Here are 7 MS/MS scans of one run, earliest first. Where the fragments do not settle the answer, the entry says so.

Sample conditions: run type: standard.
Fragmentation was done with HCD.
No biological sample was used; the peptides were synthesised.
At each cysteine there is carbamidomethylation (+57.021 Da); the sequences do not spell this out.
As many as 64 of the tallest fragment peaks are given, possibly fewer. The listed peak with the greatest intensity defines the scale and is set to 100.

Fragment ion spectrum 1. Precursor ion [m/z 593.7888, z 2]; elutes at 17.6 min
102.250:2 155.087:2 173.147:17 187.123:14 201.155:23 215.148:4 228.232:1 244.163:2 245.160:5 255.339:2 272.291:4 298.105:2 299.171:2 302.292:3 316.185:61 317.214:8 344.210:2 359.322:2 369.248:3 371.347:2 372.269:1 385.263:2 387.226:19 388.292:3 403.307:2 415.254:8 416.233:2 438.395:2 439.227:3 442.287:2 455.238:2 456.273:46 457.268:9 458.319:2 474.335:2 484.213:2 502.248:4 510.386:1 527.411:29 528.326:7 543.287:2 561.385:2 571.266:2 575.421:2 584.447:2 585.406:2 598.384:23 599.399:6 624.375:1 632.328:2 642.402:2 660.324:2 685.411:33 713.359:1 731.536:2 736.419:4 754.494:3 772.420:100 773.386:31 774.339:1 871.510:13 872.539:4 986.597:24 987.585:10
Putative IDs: {"AEDVSSAAPSPR": 0.60}
Marked peaks:
m/z 298.105: b3-H2O
m/z 439.227: y4-NH3
m/z 484.213: b5-H2O

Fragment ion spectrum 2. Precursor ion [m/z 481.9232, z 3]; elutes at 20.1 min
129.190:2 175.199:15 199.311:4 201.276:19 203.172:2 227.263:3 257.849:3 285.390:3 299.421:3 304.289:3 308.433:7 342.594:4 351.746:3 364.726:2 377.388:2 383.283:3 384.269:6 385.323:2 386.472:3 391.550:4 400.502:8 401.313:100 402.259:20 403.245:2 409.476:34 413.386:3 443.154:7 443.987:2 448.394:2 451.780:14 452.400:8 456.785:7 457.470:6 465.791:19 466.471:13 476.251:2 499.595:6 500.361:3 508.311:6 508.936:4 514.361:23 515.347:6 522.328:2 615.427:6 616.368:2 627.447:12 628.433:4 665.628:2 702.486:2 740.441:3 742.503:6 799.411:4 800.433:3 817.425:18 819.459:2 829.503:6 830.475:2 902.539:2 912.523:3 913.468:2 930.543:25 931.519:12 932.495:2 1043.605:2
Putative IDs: {"RKQSDSDLIPER": 0.60}
Marked peaks:
m/z 476.251: parent-NH3^3

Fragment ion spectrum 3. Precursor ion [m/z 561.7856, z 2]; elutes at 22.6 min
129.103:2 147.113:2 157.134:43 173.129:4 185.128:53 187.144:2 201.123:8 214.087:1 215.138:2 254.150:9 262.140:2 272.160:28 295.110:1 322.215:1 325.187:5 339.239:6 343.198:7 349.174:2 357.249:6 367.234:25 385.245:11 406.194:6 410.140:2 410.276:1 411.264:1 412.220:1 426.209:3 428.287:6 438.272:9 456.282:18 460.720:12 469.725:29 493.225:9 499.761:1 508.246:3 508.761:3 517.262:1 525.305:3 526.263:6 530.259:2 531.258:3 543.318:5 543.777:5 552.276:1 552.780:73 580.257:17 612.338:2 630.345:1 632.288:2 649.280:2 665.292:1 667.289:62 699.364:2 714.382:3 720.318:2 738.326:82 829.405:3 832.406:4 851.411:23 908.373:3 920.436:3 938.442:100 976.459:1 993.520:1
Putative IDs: {"ALSLASSSGSDK": 0.99}
Marked peaks:
m/z 129.103: y1-H2O
m/z 147.113: y1
m/z 157.134: a2
m/z 173.129: internal LS-CO
m/z 185.128: b2
m/z 201.123: internal LS
m/z 254.150: b3-H2O
m/z 262.140: y2
m/z 272.160: b3
m/z 349.174: y3
m/z 357.249: a4
m/z 367.234: b4-H2O
m/z 385.245: b4
m/z 406.194: y4
m/z 426.209: y9^2
m/z 428.287: a5
m/z 438.272: b5-H2O
m/z 456.282: b5
m/z 460.720: y10-H2O^2
m/z 469.725: y10^2
m/z 493.225: y5
m/z 517.262: y11-H2O^2
m/z 525.305: b6-H2O
m/z 526.263: y11^2
m/z 543.318: b6
m/z 552.780: parent-H2O^2
m/z 580.257: y6
m/z 612.338: b7-H2O
m/z 630.345: b7
m/z 649.280: y7-H2O
m/z 667.289: y7
m/z 699.364: b8-H2O
m/z 720.318: y8-H2O
m/z 738.326: y8
m/z 851.411: y9
m/z 920.436: y10-H2O
m/z 938.442: y10
m/z 976.459: b11

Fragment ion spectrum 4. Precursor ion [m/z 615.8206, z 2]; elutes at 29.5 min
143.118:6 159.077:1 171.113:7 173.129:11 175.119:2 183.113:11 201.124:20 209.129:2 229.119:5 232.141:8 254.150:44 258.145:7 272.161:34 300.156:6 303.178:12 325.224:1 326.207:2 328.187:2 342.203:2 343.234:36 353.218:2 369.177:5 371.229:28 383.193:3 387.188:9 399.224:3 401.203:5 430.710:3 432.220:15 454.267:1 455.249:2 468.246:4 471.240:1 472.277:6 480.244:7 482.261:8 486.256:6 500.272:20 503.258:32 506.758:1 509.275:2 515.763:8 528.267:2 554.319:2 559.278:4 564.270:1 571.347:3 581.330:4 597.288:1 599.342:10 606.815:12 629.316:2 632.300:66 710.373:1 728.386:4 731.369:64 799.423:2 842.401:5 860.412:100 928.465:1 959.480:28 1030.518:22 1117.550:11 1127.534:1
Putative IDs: {"LSAVEVEAEAGR": 0.99}
Marked peaks:
m/z 143.118: internal AV-CO
m/z 159.077: internal SA
m/z 171.113: internal AV
m/z 173.129: a2
m/z 175.119: y1
m/z 183.113: b2-H2O
m/z 201.124: b2
m/z 229.119: internal VE
m/z 232.141: y2
m/z 254.150: b3-H2O
m/z 258.145: internal SAV
m/z 272.161: b3
m/z 300.156: internal AVE
m/z 303.178: y3
m/z 328.187: internal VEV
m/z 343.234: a4
m/z 353.218: b4-H2O
m/z 371.229: b4
m/z 387.188: internal SAVE
m/z 399.224: internal AVEV
m/z 430.710: y8^2
m/z 432.220: y4
m/z 471.240: y9-H2O^2
m/z 472.277: a5
m/z 480.244: y9^2
m/z 482.261: b5-H2O
m/z 500.272: b5
m/z 503.258: y5
m/z 506.758: y10-H2O^2
m/z 515.763: y10^2
m/z 559.278: y11^2
m/z 571.347: a6
m/z 581.330: b6-H2O
m/z 599.342: b6
m/z 606.815: parent-H2O^2
m/z 632.300: y6
m/z 710.373: b7-H2O
m/z 728.386: b7
m/z 731.369: y7
m/z 799.423: b8
m/z 842.401: y8-H2O
m/z 860.412: y8
m/z 928.465: b9
m/z 959.480: y9
m/z 1030.518: y10
m/z 1117.550: y11

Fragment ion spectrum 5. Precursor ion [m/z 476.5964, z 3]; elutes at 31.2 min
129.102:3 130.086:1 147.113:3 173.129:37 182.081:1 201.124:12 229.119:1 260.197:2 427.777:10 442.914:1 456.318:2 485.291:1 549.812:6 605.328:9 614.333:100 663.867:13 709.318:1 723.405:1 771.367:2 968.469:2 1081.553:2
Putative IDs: {"TVEEDERIPVLK": 0.99}
Marked peaks:
m/z 129.102: y1-H2O
m/z 130.086: y1-NH3
m/z 147.113: y1
m/z 173.129: a2
m/z 201.124: b2
m/z 229.119: internal VE
m/z 260.197: y2
m/z 427.777: y7^2
m/z 442.914: y11^3
m/z 456.318: y4
m/z 485.291: y8^2
m/z 549.812: y9^2
m/z 605.328: y10-H2O^2
m/z 614.333: y10^2
m/z 663.867: y11^2

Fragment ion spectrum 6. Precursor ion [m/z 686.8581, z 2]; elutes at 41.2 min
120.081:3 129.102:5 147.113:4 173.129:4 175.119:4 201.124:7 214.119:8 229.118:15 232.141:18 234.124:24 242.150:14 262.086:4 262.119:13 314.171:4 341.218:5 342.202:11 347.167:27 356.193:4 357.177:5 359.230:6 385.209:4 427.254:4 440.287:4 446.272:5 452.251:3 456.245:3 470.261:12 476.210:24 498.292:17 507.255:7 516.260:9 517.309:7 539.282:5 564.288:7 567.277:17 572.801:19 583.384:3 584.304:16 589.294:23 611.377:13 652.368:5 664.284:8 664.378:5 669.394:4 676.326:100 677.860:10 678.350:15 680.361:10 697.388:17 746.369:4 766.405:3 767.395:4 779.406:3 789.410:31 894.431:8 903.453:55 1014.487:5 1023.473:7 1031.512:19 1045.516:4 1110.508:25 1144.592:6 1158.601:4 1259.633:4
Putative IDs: {"LDLQNLSLEDGR": 0.99}
Marked peaks:
m/z 175.119: y1
m/z 201.124: a2
m/z 229.118: b2
m/z 232.141: y2
m/z 242.150: internal LQ
m/z 342.202: b3
m/z 347.167: y3
m/z 356.193: internal LQN
m/z 357.177: internal DLQ
m/z 452.251: b4-H2O
m/z 470.261: b4
m/z 476.210: y4
m/z 507.255: y9-H2O^2
m/z 516.260: y9^2
m/z 564.288: y10-NH3^2
m/z 567.277: b5-NH3
m/z 572.801: y10^2
m/z 584.304: b5
m/z 589.294: y5
m/z 669.394: a6
m/z 676.326: y6
m/z 678.350: parent-NH3^2
m/z 680.361: b6-NH3
m/z 697.388: b6
m/z 766.405: b7-H2O
m/z 767.395: b7-NH3
m/z 789.410: y7
m/z 903.453: y8
m/z 1014.487: y9-NH3
m/z 1031.512: y9
m/z 1144.592: y10
m/z 1259.633: y11

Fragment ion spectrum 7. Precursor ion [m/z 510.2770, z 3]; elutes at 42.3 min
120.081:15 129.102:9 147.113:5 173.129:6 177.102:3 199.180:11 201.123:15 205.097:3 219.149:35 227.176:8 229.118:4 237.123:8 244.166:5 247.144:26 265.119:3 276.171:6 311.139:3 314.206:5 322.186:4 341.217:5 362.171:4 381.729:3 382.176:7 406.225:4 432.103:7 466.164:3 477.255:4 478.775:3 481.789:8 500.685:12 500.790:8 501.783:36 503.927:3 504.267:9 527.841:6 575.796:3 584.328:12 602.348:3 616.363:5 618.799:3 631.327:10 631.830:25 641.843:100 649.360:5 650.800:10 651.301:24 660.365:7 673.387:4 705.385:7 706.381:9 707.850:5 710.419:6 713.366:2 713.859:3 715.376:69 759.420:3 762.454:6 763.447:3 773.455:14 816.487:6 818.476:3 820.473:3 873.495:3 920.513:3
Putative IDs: {"VFDLKDWELHVK": 0.90}
Marked peaks:
m/z 120.081: Imm-F
m/z 129.102: y1-H2O
m/z 147.113: y1
m/z 201.123: internal DL-CO
m/z 219.149: a2
m/z 229.118: internal DL
m/z 247.144: b2
m/z 362.171: b3
m/z 406.225: y6^2
m/z 477.255: y11^3
m/z 584.328: y9^2
m/z 641.843: y10^2
m/z 715.376: y11^2